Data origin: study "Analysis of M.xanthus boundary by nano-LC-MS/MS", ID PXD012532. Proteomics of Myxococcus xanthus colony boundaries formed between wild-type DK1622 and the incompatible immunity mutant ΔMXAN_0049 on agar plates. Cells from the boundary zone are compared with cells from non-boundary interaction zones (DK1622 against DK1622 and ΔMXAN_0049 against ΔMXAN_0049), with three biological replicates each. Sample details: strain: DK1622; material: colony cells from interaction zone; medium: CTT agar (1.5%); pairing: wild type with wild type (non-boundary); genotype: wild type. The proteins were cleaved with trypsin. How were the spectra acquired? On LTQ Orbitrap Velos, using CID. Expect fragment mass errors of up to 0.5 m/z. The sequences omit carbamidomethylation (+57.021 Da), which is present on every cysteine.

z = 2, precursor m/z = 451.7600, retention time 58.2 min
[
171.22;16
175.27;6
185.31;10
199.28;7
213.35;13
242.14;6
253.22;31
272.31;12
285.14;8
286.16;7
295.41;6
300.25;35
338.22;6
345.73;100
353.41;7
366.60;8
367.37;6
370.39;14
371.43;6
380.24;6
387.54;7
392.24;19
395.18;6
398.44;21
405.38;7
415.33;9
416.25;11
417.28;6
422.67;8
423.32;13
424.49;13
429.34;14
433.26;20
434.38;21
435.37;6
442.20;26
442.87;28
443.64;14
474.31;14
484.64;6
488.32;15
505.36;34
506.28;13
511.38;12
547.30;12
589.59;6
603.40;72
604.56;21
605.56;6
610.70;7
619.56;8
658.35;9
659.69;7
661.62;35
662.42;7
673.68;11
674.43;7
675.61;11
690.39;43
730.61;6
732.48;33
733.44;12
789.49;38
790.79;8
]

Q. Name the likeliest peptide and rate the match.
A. LGAGVLGGMK
Confidence in the match: 99%

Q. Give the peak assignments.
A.
392.24  y4
505.36  y5
253.22  y5++
661.62  y7
732.48  y8
789.49  y9
171.22  b2
242.14  b3
398.44  b5
511.38  b6
488.32  y5-NH3
380.24  b5-H2O
442.87  prec-H2O++
506.28  y5 iso1
733.44  y8 iso1

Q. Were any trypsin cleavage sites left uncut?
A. No site was missed.

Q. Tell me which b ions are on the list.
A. b2, b3, b5 and b6.